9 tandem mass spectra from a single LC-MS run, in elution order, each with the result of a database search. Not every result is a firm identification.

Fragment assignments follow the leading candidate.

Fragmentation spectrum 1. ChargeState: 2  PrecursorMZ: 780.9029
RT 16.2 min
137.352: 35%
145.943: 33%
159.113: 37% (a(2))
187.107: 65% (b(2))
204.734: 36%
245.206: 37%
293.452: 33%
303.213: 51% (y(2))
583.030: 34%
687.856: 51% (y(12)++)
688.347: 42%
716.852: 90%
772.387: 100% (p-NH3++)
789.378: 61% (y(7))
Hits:
1. SVLSEQKENGADRK (0.60)
Measured neutral mass: 1559.791 Da

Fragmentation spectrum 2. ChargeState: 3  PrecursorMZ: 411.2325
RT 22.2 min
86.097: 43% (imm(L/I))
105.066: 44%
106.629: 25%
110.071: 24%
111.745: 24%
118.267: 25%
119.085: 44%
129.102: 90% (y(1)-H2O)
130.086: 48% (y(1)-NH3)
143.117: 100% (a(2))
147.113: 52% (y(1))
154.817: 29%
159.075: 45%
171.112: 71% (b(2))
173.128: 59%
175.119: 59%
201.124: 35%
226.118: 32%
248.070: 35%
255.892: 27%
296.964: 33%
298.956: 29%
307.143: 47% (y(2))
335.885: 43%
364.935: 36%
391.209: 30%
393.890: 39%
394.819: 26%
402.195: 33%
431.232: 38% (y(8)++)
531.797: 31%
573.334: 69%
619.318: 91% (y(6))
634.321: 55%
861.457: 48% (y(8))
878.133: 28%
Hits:
1. VATVNKGAAIC[+57.0215]K (0.90)
PTMs: carbamidomethylation on C11; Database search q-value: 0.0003; Protein match: YugJ (BATR1942_13530, A0ABN3ZCA4); Measured neutral mass: 1230.676 Da

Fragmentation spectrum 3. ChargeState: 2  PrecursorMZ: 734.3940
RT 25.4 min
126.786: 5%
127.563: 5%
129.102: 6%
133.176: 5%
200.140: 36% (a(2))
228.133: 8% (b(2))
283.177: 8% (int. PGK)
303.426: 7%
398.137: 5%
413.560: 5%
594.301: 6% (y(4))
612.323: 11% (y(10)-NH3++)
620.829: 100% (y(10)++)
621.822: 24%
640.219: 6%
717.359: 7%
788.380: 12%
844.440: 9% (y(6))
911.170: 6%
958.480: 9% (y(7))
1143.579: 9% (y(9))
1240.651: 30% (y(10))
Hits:
1. NIPGKNHLQQYR (0.90)
PTMs: none; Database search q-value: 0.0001; Protein match: Spore photoproduct lyase (BATR1942_04730, A0ABM5LVC8); Measured neutral mass: 1466.773 Da

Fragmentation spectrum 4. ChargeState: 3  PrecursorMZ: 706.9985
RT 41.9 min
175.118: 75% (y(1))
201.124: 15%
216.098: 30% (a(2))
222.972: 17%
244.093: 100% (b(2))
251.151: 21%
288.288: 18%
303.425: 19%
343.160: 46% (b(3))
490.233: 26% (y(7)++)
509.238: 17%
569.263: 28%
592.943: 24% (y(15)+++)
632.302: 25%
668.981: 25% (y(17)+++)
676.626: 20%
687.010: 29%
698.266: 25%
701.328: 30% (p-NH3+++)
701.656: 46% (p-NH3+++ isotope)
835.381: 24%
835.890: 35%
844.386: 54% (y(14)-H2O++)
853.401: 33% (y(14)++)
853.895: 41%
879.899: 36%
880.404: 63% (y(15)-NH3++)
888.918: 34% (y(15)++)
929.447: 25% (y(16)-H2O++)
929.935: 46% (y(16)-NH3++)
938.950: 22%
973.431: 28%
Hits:
1. NEVAPSAAERDEQERFDR (0.90)
PTMs: none; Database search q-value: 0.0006; Protein match: Acyl-CoA dehydrogenase (BATR1942_16545, A0ABM5M279); Measured neutral mass: 2117.974 Da

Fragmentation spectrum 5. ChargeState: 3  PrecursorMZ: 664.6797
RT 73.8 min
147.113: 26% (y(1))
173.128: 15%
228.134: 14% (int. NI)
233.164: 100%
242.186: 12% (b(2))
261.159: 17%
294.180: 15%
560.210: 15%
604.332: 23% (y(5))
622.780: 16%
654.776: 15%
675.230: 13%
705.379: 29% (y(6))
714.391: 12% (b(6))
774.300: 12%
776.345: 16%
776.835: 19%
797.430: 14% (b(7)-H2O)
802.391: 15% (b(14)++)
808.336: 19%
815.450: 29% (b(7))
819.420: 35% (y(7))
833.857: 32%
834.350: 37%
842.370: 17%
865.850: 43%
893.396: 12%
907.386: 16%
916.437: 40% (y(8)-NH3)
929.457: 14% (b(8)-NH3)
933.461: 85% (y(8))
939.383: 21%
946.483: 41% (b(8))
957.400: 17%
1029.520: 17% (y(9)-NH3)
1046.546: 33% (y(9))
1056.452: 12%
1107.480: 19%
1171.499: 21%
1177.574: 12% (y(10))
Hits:
1. LKNINMTMINNTNTELK (0.99)
PTMs: none; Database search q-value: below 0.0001; Protein match: Oligopeptide ABC transporter (Binding lipoprotein) (BATR1942_03350, A0ABM5LUU7); Measured neutral mass: 1991.017 Da

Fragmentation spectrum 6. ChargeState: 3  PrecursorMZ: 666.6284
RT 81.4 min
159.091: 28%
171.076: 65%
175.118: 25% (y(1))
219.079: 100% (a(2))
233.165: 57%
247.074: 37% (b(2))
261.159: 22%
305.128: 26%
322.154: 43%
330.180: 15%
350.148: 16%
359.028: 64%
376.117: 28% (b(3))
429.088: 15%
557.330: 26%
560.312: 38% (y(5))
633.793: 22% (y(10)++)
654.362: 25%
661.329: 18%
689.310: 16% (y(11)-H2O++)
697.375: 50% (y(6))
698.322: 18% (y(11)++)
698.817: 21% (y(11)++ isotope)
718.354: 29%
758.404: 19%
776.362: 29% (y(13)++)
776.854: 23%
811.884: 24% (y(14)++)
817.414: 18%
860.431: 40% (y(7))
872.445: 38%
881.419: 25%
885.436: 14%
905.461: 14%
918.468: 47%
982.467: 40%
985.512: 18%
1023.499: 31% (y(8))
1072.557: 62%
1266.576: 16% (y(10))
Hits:
1. DMEAGVENEYYHSIANR (0.99)
PTMs: none; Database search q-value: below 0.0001; Protein match: UDP-N-acetylmuramoyl-L-alanyl-D-glutamate--2,6-diaminopimelate ligase (murE, A0ABN3Z842); Measured neutral mass: 1996.863 Da
Likely co-fragmented peptide: IFSLNSNPELAK/2 at m/z 666.86, with 261.159 = b(2), 557.330 = y(5), 758.404 = y(7), 872.445 = y(8), 1072.557 = y(10)

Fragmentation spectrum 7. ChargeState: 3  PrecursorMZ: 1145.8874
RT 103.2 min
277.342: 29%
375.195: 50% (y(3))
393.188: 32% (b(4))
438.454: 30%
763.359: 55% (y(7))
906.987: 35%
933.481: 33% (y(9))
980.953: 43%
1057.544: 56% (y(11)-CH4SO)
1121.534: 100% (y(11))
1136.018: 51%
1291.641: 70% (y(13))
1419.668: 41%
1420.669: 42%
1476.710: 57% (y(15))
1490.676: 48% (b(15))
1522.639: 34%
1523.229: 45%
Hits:
1. TPGHPEYGHTAGVDATTGPLGQGIGMAVGM[+15.9949]AIAER (0.60)
Measured neutral mass: 3434.640 Da

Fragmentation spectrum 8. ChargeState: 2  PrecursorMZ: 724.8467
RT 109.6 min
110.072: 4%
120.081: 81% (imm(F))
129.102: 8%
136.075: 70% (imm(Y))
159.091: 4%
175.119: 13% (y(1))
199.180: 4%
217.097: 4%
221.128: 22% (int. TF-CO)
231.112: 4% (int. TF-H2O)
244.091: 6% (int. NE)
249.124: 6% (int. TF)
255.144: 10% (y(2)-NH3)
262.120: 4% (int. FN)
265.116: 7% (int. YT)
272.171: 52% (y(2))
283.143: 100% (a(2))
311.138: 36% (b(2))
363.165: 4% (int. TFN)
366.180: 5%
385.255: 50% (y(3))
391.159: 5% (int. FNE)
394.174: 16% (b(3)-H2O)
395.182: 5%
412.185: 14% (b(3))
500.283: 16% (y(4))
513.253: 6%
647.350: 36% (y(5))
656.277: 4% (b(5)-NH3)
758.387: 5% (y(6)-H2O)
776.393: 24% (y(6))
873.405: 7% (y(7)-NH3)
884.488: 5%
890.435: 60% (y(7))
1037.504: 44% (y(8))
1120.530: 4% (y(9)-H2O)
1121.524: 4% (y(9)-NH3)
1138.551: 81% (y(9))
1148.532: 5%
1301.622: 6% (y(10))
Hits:
1. FYTFNEFDIPR (0.99)
PTMs: none; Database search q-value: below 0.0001; Protein match: L-lysine N6-monooxygenase MbtG (BATR1942_02540, A0ABM5LUN7); Measured neutral mass: 1447.679 Da

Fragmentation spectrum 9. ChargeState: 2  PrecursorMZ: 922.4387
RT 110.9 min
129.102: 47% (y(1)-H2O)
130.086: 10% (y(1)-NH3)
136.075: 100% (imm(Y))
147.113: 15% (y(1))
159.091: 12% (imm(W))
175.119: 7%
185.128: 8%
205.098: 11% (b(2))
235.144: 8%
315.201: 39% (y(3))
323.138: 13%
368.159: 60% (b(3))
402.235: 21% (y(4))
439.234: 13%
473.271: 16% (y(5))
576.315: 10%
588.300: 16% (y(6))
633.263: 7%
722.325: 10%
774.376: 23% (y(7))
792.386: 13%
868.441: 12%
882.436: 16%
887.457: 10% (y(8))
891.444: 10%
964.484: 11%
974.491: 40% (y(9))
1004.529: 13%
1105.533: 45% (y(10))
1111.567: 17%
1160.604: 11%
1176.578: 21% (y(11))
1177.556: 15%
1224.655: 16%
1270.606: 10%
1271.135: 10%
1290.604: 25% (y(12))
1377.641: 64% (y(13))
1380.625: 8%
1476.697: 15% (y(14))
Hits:
1. FGYVSNAMSLWDASPAK (0.99)
PTMs: none; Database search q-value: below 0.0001; Protein match: UV DNA damage endonuclease (uvsE, A0ABM5M215); Measured neutral mass: 1842.863 Da

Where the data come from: The sample derives from Bacillus atrophaeus ATCC 9372. Conditions of this sample: strain: ATCC 9372; material: spores; extract: SDS-PAGE single band, trypsin digest. Digestion: trypsin. Analysis was carried out on Q Exactive HF.